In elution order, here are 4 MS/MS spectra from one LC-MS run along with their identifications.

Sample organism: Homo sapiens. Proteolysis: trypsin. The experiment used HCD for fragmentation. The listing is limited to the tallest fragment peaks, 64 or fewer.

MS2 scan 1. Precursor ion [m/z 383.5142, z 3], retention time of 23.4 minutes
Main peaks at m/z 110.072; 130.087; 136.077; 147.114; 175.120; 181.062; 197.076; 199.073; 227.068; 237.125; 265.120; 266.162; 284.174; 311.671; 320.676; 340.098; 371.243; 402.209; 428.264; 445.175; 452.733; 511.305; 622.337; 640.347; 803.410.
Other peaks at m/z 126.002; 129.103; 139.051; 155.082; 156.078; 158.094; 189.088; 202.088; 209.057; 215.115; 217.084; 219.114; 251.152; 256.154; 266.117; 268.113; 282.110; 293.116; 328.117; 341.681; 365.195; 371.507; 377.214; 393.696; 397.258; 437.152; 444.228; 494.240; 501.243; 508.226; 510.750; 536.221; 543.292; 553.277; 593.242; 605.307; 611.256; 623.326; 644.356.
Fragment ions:
- imm. H, 110.072
- y1-H2O, 129.103
- y1-NH3, 130.087
- imm. Y, 136.077
- y1, 147.114
- a2, 217.084
- b2-H2O, 227.068
- internal TY-CO, 237.125
- internal LH, 251.152
- y4(2+), 256.154
- internal TY, 265.120
- y2-H2O, 266.162
- y2, 284.174
- internal YE, 293.116
- y5-H2O(2+), 311.671
- y5(2+), 320.676
- b3-H2O, 328.117
- internal NLH, 365.195
- y6-NH3(2+), 393.696
- y3, 397.258
- y6(2+), 402.209
- y7(2+), 452.733
- internal ENLH, 494.240
- y8-H2O(2+), 501.243
- y4, 511.305
- y5-H2O, 622.337
- y5, 640.347
- y6, 803.410
Candidate sequences:
- EDTYENLHK: 0.99
Modified residues: none | Matched intensity: 58% | Stretches of unproven order: E1-D2

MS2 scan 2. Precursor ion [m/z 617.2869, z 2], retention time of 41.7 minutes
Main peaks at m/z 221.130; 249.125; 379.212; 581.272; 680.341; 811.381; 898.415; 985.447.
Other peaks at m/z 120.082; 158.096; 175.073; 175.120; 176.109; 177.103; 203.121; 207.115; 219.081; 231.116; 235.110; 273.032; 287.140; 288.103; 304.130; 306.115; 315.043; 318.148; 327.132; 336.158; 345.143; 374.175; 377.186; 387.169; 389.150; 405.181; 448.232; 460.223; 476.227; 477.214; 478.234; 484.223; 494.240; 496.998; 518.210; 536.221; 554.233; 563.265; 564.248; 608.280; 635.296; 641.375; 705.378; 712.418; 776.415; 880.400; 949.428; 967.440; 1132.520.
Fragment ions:
- imm. F, 120.082
- y1-NH3, 158.096
- internal SS, 175.073
- y1, 175.120
- internal FS-CO, 207.115
- internal SM, 219.081
- a2, 221.130
- b2-H2O, 231.116
- internal FS, 235.110
- b2, 249.125
- internal SSM-H2O, 288.103
- internal SSM, 306.115
- b3-H2O, 318.148
- b3, 336.158
- y3, 379.212
- b4-H2O, 405.181
- y4-H2O, 476.227
- y4-NH3, 477.214
- y9-H2O(2+), 484.223
- y4, 494.240
- b5-H2O, 536.221
- b5, 554.233
- y5-H2O, 563.265
- y5-NH3, 564.248
- y5, 581.272
- prec-H2O(2+), 608.280
- b6-H2O, 635.296
- y6, 680.341
- y7, 811.381
- y8-H2O, 880.400
- y8, 898.415
- y9-H2O, 967.440
- y9, 985.447
- y10, 1132.520
Candidate sequences:
- TFSSMVSN[Deamidated]GFR: 0.99
Modified residues: deamidation on N8 | Matched intensity: 91% | Stretches of unproven order: G9-F10

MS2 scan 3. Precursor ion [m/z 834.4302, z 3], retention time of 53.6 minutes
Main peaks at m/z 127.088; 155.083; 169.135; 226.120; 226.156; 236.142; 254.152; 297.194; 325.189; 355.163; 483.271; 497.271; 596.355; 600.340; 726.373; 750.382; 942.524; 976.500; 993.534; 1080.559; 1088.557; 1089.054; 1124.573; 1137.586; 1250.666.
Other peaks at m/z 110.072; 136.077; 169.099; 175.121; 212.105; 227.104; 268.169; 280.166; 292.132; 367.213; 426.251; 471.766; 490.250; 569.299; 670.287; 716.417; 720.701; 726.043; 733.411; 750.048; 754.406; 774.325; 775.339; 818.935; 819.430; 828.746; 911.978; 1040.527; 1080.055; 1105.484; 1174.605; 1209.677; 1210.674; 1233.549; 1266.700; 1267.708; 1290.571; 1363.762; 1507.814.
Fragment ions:
- imm. H, 110.072
- a2, 127.088
- imm. Y, 136.077
- b2, 155.083
- internal AP, 169.099
- y1, 175.121
- internal GPG, 212.105
- internal PQ, 226.120
- a3, 226.156
- b3-H2O, 236.142
- b3, 254.152
- internal PVA, 268.169
- a4, 297.194
- b4, 325.189
- internal PQE, 355.163
- y7(2+), 367.213
- y4, 426.251
- y5, 483.271
- y9(2+), 497.271
- y11(2+), 569.299
- y6, 596.355
- internal PQEWQ[Deamidated], 670.287
- y7, 733.411
- y21(3+), 750.048
- y21(3+) 13C, 750.382
- y15(2+), 754.406
- y16(2+), 818.935
- y16(2+) 13C, 819.430
- prec-NH3(3+), 828.746
- y17(2+), 911.978
- y18(2+), 976.500
- y9, 993.534
- y19(2+), 1040.527
- y20-H2O(2+), 1080.055
- y10, 1080.559
- y20(2+), 1089.054
- y21(2+), 1124.573
- y11, 1137.586
- y12, 1250.666
- y13, 1363.762
- y15, 1507.814
Candidate sequences:
- GPVAPQEWQ[Deamidated]GSLLGSPYHLGPGPR: 0.99
Modified residues: deamidation on Q9 | Matched intensity: 72% | Stretches of unproven order: G1-P2, G10-S11, P16-Y17, P21-P23

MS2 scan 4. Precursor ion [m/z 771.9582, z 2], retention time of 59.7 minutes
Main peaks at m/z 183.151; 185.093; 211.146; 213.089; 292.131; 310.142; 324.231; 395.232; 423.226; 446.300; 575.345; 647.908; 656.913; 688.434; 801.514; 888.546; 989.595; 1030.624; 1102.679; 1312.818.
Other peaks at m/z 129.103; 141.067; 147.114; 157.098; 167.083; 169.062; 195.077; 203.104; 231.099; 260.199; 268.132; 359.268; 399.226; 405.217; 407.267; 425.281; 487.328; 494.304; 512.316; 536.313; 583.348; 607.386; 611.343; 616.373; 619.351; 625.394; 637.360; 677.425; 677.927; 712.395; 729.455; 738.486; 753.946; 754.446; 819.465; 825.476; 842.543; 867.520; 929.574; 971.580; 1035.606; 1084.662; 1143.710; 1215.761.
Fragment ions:
- y1-H2O, 129.103
- y1, 147.114
- internal SP-CO, 157.098
- internal SP-H2O, 167.083
- internal PL-CO, 183.151
- internal SP, 185.093
- a2, 203.104
- internal PL, 211.146
- b2-H2O, 213.089
- b2, 231.099
- y2, 260.199
- b3-H2O, 310.142
- internal PLL, 324.231
- y3, 359.268
- b4-H2O, 423.226
- internal PLLT, 425.281
- y4, 446.300
- b5-H2O, 536.313
- y5, 575.345
- internal PLLTSL, 625.394
- b6-H2O, 637.360
- y12-H2O(2+), 647.908
- y12(2+), 656.913
- y6, 688.434
- y7, 801.514
- y8, 888.546
- y9-H2O, 971.580
- y9, 989.595
- y10-H2O, 1084.662
- y10, 1102.679
- y11, 1215.761
- y12, 1312.818
Candidate sequences:
- [Acetyl]-TSPLLTSLIESVLK: 0.99
Modified residues: acetylation on the N-terminus | Matched intensity: 79% | Stretches of unproven order: T1-S2